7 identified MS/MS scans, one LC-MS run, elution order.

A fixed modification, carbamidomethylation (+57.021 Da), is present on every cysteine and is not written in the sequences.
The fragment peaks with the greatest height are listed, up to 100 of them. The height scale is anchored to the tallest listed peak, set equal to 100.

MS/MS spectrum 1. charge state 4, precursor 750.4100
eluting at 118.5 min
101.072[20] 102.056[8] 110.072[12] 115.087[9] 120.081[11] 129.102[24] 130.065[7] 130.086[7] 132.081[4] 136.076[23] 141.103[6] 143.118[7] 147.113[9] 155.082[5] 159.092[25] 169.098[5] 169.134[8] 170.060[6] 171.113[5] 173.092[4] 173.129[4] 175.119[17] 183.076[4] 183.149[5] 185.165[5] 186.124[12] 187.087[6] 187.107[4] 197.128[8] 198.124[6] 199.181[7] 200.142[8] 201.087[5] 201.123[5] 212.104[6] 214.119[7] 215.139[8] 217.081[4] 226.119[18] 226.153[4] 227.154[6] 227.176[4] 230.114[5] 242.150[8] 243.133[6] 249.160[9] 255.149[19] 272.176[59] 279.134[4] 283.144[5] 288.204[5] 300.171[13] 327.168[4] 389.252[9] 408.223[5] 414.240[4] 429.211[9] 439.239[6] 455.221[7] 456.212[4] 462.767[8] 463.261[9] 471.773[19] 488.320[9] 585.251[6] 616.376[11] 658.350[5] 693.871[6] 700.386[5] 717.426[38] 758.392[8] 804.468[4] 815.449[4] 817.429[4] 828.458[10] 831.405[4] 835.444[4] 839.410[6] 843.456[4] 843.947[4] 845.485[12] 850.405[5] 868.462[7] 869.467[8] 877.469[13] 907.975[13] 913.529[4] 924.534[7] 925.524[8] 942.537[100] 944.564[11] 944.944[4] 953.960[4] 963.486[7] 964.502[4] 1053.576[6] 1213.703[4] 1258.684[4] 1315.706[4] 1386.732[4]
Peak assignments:
101.072,imm Q
102.056,imm E
110.072,imm H
141.103,int PA-CO
155.082,int GP
159.092,imm W
169.098,int PA
169.134,int PV-CO
173.092,int EA-CO
173.129,int VT-CO
175.119,y1
183.076,int EA-H2O
186.124,y3-H2O^2+
197.128,int PV
198.124,int QP-CO
201.087,int EA
201.123,int VT
212.104,int QT-H2O
215.139,int TL
217.081,int SE
226.119,int QP
230.114,int QT
242.150,int IQ
243.133,int IE
272.176,a2
288.204,y2
300.171,b2
327.168,int PQT
389.252,y3
414.240,y7-H2O^2+
429.211,b3
456.212,int PASEA
462.767,y8-H2O^2+
463.261,y8-NH3^2+
471.773,y8^2+
488.320,y4
585.251,int PASEAE
616.376,y5
717.426,y6
828.458,y7-NH3
843.456,b16^2+
845.485,y7
907.975,b17^2+
924.534,y8-H2O
942.537,y8
1053.576,y9-NH3
Likeliest peptide: WIEAGPVVLKHPASEAEIQPQTQVTLR isolated at M+1 (prob. 0.90)
Elemental formula: C135H217N37O40
Bond coverage: 12 of 26
From protein: Inactive tyrosine-protein kinase 7 (PTK7, Q13308)
Species: Homo sapiens

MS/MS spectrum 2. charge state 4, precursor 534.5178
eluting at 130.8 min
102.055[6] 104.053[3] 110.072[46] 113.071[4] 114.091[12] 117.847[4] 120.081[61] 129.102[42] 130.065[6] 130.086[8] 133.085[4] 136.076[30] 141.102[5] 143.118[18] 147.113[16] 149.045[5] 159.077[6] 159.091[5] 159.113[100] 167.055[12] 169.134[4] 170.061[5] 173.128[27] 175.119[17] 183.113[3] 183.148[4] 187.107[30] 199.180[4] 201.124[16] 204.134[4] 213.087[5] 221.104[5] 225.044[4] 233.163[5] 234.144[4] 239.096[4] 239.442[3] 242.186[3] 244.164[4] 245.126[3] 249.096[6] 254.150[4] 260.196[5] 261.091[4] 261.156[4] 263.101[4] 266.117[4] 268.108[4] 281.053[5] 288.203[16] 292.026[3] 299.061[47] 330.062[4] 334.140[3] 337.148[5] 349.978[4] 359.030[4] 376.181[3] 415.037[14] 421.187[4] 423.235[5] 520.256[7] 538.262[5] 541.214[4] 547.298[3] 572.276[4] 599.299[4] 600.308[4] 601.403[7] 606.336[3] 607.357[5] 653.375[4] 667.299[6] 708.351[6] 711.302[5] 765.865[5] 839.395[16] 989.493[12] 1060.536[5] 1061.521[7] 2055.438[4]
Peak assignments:
110.072,imm H
120.081,imm F
129.102,y1-H2O
130.086,y1-NH3
147.113,y1
159.077,int AS
159.113,a2
173.128,int SL-CO
183.113,int SL-H2O
187.107,b2
201.124,int SL
204.134,y2
261.156,y3
263.101,int FD
334.140,int FDA
421.187,y4
520.256,y5
538.262,b10^2+
599.299,y11^2+
708.351,y13^2+
765.865,y14^2+
839.395,y15^2+
989.493,y9
1060.536,y10
Likeliest peptide: SVASLFDAFHAGFHKVCGGK (prob. 0.99)
Elemental formula: C97H143N27O26S
Bond coverage: 12 of 19
From protein: Probable E3 ubiquitin-protein ligase HERC4 (HERC4, Q5GLZ8)
Species: Homo sapiens

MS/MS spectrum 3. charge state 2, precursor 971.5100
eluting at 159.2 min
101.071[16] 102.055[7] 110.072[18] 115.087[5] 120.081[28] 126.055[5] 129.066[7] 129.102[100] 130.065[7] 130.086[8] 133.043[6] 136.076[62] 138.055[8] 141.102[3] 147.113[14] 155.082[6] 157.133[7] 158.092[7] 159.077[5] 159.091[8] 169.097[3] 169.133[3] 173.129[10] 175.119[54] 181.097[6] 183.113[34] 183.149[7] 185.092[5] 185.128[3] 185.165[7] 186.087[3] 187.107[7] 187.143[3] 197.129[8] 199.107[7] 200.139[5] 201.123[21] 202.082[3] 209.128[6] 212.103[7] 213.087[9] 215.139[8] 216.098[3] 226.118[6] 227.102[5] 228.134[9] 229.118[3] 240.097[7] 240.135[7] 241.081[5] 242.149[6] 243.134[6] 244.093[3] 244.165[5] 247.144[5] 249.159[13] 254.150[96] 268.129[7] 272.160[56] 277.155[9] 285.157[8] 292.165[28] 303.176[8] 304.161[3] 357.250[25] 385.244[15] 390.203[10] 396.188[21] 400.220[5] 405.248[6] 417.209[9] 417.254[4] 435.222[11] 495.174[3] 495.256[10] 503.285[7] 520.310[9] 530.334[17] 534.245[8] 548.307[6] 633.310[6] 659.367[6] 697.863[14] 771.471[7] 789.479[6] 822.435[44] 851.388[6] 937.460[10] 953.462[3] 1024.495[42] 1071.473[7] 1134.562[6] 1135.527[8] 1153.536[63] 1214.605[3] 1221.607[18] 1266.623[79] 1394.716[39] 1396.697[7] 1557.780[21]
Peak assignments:
102.055,imm E
136.076,imm Y
157.133,int AL-CO
158.092,y1-NH3
159.077,int SA
173.129,a2
175.119,y1
183.113,b2-H2O
185.128,int AL
201.123,b2
215.139,int LE-CO
243.134,int LE
244.165,a3
249.159,int LY-CO
254.150,b3-H2O
272.160,b3
277.155,int LY
292.165,int YK
304.161,y2
357.250,a4
385.244,b4
400.220,y3-NH3
405.248,int LYK
435.222,int SALY
495.174,int ESDY
503.285,b9^2+
520.310,a5
530.334,y4
548.307,b5
659.367,y5
697.863,y11^2+
771.471,b7-H2O
822.435,y6
937.460,y7
1024.495,y8
1135.527,y9-H2O
1153.536,y9
1266.623,y10
1394.716,y11
1557.780,y12
Likeliest peptide: LSALYKLESDYEILER (prob. 0.99)
Elemental formula: C88H140N20O29
Bond coverage: 13 of 15
From protein: Isoleucine--tRNA ligase, cytoplasmic (IARS1, P41252)
Species: Homo sapiens

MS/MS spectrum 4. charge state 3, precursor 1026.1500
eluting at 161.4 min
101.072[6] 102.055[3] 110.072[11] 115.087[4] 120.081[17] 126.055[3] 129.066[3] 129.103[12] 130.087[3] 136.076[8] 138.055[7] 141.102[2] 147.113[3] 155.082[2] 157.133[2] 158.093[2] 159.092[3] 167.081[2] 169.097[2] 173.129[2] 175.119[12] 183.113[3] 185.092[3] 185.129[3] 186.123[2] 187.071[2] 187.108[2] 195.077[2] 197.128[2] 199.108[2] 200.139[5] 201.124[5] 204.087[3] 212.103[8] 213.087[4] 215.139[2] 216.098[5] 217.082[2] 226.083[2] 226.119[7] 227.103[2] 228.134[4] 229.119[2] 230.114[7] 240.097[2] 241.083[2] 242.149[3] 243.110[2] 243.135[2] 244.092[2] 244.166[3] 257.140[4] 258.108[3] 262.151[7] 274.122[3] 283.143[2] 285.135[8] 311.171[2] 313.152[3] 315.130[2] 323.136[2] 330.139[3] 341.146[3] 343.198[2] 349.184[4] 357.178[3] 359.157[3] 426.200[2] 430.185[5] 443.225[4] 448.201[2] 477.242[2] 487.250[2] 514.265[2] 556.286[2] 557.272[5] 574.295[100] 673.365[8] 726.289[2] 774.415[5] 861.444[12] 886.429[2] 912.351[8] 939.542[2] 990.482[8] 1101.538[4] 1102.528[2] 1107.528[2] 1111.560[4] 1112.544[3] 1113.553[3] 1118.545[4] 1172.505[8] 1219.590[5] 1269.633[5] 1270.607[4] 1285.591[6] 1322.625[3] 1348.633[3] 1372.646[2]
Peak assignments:
101.072,imm Q
102.055,imm E
110.072,imm H
120.081,imm F
136.076,imm Y
158.093,y1-NH3
173.129,int LS-CO
175.119,y1
183.113,int LS-H2O
187.071,int GE
197.128,int VP
200.139,int NL-CO
201.124,int LS
212.103,int TQ-H2O
215.139,int EL-CO
216.098,int SQ
217.082,int ES
226.119,int PQ
228.134,int NL
230.114,int TQ
240.097,int QE-H2O
243.110,int QN
243.135,int EL
257.140,a2
258.108,int QE
262.151,y2
285.135,b2
313.152,int PQS
330.139,int SQN
341.146,int ETQ-H2O
349.184,y3
357.178,int NLE
359.157,int ETQ
430.185,b3-H2O
443.225,int LSQN
448.201,b3
477.242,y4
556.286,y5-H2O
557.272,y5-NH3
574.295,y5
673.365,y6
726.289,b5
774.415,y7
861.444,y8
912.351,b7
990.482,y9
1118.545,y10
1172.505,b9
1219.590,y11
1285.591,b10
1348.633,y12
Likeliest peptide: HFYYDGELFLSQNLETQESTVPQSSR isolated at M+1 (prob. 0.85); another sequence or form (prob. 0.15)
Elemental formula: C136H199N35O47
Bond coverage: 18 of 25
From protein: MHC class I polypeptide-related sequence B (MICB, Q29980)
Species: Homo sapiens

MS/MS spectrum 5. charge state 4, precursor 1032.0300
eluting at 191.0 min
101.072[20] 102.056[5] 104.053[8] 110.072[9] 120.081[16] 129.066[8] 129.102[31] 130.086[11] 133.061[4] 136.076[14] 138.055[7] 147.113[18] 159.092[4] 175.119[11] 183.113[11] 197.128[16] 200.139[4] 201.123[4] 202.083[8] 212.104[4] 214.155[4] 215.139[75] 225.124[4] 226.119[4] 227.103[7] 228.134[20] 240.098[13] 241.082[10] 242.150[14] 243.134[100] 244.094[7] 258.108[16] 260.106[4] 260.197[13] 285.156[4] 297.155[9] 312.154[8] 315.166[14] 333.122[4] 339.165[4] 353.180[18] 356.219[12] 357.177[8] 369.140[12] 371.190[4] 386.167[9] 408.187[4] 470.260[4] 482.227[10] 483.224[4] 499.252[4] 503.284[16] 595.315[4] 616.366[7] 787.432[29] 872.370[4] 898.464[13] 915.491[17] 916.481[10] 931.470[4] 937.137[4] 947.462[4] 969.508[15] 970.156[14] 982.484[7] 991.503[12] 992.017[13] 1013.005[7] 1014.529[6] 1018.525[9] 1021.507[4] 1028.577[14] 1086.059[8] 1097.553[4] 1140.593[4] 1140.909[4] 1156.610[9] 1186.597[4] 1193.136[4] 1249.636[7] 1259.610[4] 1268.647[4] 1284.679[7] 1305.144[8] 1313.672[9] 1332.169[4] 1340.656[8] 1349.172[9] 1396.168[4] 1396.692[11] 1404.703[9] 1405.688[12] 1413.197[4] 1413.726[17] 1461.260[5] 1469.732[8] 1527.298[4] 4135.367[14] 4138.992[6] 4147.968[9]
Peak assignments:
101.072,imm Q
102.056,imm E
104.053,imm M
129.102,y1-H2O
130.086,y1-NH3
147.113,y1
200.139,int LN-CO
202.083,int NS
214.155,int QL-CO
215.139,a2
225.124,b2-H2O
228.134,int LN
240.098,int QE-H2O
242.150,int QL
243.134,b2
244.094,int NE
258.108,int QE
260.106,int MQ
260.197,y2
285.156,int GNI
297.155,int LNS-H2O
315.166,int LNS
333.122,int NSM
339.165,int ELN-H2O
353.180,int EQL-H2O
356.219,b3
357.177,int ELN
371.190,int EQL
386.167,int QEQ
470.260,b4
499.252,int QEQL
503.284,y4
616.366,y5
787.432,y7
898.464,y8-NH3
915.491,y8
947.462,b24^3+
1013.005,y17-NH3^2+
1021.507,y17^2+
1028.577,y9
1097.553,b19-NH3^2+
1156.610,y10
1186.597,b10
1249.636,y21^2+
1284.679,y11
1305.144,y22-NH3^2+
1313.672,y22^2+
1340.656,y23-NH3^2+
1349.172,y23^2+
1396.692,y12-NH3
1404.703,y24-NH3^2+
1413.197,y24^2+
1413.726,y12
1461.260,y25-NH3^2+
Likeliest peptide: LELNSMQEQLIQAQNTLKQNEKEEQQLQGNINELK isolated at M+1 (prob. 0.85); another sequence or form (prob. 0.15)
Elemental formula: C173H291N51O63S
Bond coverage: 19 of 34
From protein: Early endosome antigen 1 (EEA1, Q15075)
Species: Homo sapiens

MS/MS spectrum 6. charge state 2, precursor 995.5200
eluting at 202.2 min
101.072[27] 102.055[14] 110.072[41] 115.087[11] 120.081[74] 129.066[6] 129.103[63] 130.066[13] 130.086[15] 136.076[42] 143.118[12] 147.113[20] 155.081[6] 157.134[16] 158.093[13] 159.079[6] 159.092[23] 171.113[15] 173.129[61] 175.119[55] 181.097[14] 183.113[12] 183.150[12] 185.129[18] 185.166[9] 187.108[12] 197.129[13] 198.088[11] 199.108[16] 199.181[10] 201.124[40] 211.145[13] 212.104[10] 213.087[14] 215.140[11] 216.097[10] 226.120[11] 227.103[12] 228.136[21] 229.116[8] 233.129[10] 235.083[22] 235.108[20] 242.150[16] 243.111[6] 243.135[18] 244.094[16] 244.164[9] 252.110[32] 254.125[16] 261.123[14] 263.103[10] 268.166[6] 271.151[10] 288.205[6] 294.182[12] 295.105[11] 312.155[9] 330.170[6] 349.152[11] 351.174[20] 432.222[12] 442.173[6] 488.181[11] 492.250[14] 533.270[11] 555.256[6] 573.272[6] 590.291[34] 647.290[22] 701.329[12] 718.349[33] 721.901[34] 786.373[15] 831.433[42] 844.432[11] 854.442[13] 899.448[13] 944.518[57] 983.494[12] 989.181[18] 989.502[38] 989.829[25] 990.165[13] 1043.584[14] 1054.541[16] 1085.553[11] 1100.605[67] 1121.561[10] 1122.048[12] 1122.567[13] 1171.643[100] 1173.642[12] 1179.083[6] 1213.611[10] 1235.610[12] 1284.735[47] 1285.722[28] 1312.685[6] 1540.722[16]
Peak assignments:
101.072,imm Q
102.055,imm E
120.081,imm F
158.093,y1-NH3
173.129,a2
175.119,y1
183.113,b2-H2O
201.124,b2
228.136,int AGV
242.150,int IAG
244.094,int EGG
312.155,b3-H2O
330.170,b3
432.222,y3
533.270,y4
590.291,y5
701.329,y6-NH3
718.349,y6
831.433,y7
944.518,y8
1043.584,y9
1100.605,y10
1171.643,y11
1284.735,y12
Likeliest peptide: SLEGGN(deam)FIAGVLIQGTQER (prob. 0.85); SLEGGNFIAGVLIQGTQER isolated at M+1 (prob. 0.15)
The 1 Da shift has two readings: isotope or deamidation.
Elemental formula: C86H140N24O30
Bond coverage: 13 of 18
From protein: Epiplakin (EPPK1, P58107)
Species: Homo sapiens

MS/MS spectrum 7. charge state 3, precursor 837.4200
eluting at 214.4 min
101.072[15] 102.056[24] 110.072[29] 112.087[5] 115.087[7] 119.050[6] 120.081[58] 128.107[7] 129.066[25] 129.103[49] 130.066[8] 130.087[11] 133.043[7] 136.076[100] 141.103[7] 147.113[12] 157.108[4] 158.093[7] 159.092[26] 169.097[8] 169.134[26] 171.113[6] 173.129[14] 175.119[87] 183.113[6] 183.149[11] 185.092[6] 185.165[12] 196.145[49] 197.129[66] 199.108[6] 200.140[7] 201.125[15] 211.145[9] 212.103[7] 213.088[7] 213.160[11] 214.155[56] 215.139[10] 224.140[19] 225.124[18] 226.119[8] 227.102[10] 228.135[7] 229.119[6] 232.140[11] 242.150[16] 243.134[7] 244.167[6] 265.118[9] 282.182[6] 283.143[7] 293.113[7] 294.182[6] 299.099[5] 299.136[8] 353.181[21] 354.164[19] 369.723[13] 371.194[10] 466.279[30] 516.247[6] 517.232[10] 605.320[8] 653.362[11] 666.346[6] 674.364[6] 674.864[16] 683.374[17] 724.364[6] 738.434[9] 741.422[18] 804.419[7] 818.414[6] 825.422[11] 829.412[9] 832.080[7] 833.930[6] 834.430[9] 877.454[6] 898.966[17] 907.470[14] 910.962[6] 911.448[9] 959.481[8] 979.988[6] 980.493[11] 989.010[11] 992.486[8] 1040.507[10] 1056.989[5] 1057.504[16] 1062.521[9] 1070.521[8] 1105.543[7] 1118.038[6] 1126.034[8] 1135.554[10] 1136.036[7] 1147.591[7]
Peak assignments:
101.072,a1
102.056,imm E
112.087,imm R-NH3
120.081,imm F
136.076,imm Y
157.108,y1-H2O
158.093,y1-NH3
175.119,y1
200.140,int NL-CO
214.155,a2
215.139,int IE-CO
224.140,b2-H2O
225.124,b2-NH3
228.135,int NL
242.150,b2
243.134,int IE
265.118,int EY-CO
293.113,int EY
353.181,b3-H2O
354.164,b3-NH3
369.723,y5^2+
371.194,b3
516.247,b4-H2O
517.232,b4-NH3
674.364,y10-H2O^2+
674.864,y10-NH3^2+
683.374,y10^2+
738.434,y5
825.422,y13-NH3^2+
829.412,b13^2+
833.930,y13^2+
834.430,y13^2+ 13C
898.966,y14-NH3^2+
907.470,y14^2+
979.988,y15-H2O^2+
980.493,y15-NH3^2+
989.010,y15^2+
1070.521,y16^2+
1126.034,y17-H2O^2+
Likeliest peptide: QIEYYFSVDNLERDFFLRR (prob. 0.99)
Elemental formula: C116H168N30O33
Bond coverage: 9 of 18
From protein: La-related protein 1 (LARP1, Q6PKG0)
Species: Homo sapiens

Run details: Taxon: Homo sapiens. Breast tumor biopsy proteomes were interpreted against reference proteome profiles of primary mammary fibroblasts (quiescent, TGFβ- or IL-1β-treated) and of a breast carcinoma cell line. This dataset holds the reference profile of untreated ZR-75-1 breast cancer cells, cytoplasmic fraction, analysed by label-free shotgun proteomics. Recorded for this sample: strain: ZR-75-1; material: cultured breast cancer cells; health: breast carcinoma cell line; method: label-free LC-MS/MS, Q Exactive. Proteins were subjected to digestion with trypsin. The experiment used HCD for fragmentation.